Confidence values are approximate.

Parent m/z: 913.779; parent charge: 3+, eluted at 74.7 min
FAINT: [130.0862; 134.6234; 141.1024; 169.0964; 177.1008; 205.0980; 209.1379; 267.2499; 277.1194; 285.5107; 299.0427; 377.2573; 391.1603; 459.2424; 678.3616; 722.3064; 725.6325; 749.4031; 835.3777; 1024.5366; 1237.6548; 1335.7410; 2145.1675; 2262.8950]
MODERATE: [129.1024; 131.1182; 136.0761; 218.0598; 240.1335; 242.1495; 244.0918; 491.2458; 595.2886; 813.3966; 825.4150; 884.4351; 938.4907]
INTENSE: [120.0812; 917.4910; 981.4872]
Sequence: IQYKEYIIEGFENMPAAFM[+15.9949]GMLK
Confidence in the match: 60%
Alternative assignments: IQYKEYIIEGFENMPAAFMGM[+15.9949]LK (confidence 30%)
Protein match: Prostaglandin reductase 1 (PTGR1, Q14914)
Residues: 296-318
Organism: Homo sapiens
Neutral mass: 2738.315 Da
Marked peaks, taking the likeliest candidate: y5 at 595.2886, y7 +AF at 813.3966, y8 +A at 884.4351, y9 +P at 981.4872, y9²⁺ at 491.2458, b2 +IQ at 242.1495, b6 at 825.4150, b7 +I at 938.4907, b10 +IEG at 1237.6548, y1-H2O at 129.1024, y1-NH3 at 130.0862, y6-CH4SO at 678.3616, y7-CH4SO at 749.4031, y9-CH4SO at 917.4910, internal PA-CO at 141.1024, internal PA at 169.0964, internal GF-CO at 177.1008, internal GF at 205.0980, internal PAA at 240.1335, internal EN at 244.0918, internal FE at 277.1194, internal FEN at 391.1603, F immonium at 120.0812, Y immonium at 136.0761

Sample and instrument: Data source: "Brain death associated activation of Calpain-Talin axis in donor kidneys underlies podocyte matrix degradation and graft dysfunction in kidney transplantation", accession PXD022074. The biological material was derived from Homo sapiens. Sample details: run type: fraction series; material: kidney cortex biopsy, pooled; fraction: gel slice 16. Protein digestion was performed with trypsin. Acquisition was done on Q Exactive HF.